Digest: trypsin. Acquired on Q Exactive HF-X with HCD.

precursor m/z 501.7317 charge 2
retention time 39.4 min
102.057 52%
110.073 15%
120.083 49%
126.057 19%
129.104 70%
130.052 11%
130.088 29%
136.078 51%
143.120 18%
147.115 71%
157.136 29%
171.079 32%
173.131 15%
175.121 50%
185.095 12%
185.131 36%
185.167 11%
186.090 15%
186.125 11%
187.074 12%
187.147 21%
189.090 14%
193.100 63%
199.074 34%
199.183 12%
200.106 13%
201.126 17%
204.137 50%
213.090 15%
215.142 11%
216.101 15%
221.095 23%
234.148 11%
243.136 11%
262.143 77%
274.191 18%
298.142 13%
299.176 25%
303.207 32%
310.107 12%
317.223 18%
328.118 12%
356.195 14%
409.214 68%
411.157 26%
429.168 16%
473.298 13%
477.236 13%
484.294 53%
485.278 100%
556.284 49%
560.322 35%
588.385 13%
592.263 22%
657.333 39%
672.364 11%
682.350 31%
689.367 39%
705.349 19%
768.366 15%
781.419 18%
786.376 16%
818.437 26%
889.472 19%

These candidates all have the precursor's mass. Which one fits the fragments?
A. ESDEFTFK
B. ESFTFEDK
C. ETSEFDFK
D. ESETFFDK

ESETFFDK, option D.

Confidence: very strong, 99%
Ion assignments:
y1 147.115
y2 262.143
y3 409.214
y4 556.284
y5 657.333
y6 786.376
y1-H2O 129.104
y1-NH3 130.088
y6-H2O 768.366
b2-H2O 199.074
b3-H2O 328.118
b4-H2O 429.168
a1 102.057
a2 189.090
Imm-F 120.083